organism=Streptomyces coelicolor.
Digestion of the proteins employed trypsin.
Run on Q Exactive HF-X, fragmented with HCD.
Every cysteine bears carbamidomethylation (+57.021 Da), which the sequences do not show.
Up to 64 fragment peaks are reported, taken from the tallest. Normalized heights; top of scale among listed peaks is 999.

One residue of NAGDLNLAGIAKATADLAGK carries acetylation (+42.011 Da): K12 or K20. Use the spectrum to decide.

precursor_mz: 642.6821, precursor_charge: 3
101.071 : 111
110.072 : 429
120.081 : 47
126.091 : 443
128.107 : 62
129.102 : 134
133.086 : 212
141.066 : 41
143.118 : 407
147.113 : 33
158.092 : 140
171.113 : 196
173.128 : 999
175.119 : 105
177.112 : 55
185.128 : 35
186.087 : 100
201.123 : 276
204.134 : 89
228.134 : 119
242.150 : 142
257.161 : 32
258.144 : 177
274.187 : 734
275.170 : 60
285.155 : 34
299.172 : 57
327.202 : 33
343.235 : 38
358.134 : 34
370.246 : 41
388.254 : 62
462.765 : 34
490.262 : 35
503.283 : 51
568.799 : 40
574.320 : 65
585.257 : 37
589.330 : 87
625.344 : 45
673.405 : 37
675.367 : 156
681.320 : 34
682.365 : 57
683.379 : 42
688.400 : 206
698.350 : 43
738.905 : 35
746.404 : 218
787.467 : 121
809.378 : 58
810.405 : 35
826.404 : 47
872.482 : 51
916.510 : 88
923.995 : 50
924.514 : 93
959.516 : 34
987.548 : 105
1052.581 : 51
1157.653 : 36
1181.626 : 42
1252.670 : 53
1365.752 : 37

The modification must be on K12, not on K20, to fit y2 at 204.134, y7 at 675.367 and y8 at 746.404. The modified residue is K12: NAGDLNLAGIAK[Acetyl]ATADLAGK.

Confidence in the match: 0.99
Assignments: imm K(ac)-NH3 126.091, y1-H2O 129.102, imm K(ac) 143.118, y1 147.113, a2 158.092, b2 186.087, y2 204.134, int. LAG 242.150, y3-H2O 257.161, y3-NH3 258.144, y3 275.170, int. NLA 299.172, b4 358.134, y4-H2O 370.246, y4 388.254, y5 503.283, y6 574.320, b6 585.257, y7 675.367, b7-NH3 681.320, b7 698.350, y8 746.404, b9-NH3 809.378, b9 826.404, y9 916.510, y10 987.548, y12 1157.653